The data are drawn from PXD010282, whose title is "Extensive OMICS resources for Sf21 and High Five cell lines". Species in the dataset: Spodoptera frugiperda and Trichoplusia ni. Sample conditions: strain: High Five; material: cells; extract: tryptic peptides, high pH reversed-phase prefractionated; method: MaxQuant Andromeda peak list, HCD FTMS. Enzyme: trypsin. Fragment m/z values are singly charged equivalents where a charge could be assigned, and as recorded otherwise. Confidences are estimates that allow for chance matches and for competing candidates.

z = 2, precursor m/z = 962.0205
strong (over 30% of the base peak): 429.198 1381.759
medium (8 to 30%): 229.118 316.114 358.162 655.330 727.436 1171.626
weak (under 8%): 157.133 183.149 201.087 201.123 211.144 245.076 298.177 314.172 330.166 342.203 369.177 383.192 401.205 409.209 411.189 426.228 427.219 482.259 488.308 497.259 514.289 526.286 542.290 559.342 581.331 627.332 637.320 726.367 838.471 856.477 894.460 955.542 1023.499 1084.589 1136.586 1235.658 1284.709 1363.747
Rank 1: LDEAIPLSEVEPAAEIVK
ID confidence: high, 99%
Alternative assignments: n/a
Elemental formula: C86H143N19O30 | Theoretical neutral mass: 1922.0248 Da | Mass error: +0.8 ppm | Protein's organism: Trichoplusia ni | Precursor neutral mass: 1922.026 Da | Residues whose order the peaks leave open: L1-D2, P12-A13, E15-K18
Explained peaks:
m/z 488.308: y4
m/z 559.342: y5 +A
m/z 727.436: y7 +PA
m/z 856.477: y8 +E
m/z 955.542: y9 +V
m/z 1084.589: y10 +E
m/z 1171.626: y11 +S
m/z 1284.709: y12 +L
m/z 1381.759: y13 +P
m/z 229.118: b2 +LD
m/z 358.162: b3 +E
m/z 429.198: b4 +A
m/z 838.471: y8-H2O
m/z 1363.747: y13-H2O
m/z 411.189: b4-H2O
m/z 201.123: a2
m/z 330.166: a3
m/z 401.205: a4
m/z 183.149: IP-CO internal
m/z 201.087: EA internal
m/z 211.144: IP internal
m/z 245.076: DE internal
m/z 298.177: PLS internal
m/z 314.172: EAI internal
m/z 316.114: DEA internal
m/z 342.203: EIV internal
m/z 369.177: EPAA internal
m/z 427.219: PLSE internal
m/z 482.259: PAAEI internal
m/z 526.286: PLSEV internal
m/z 581.331: PAAEIV internal
m/z 655.330: PLSEVE internal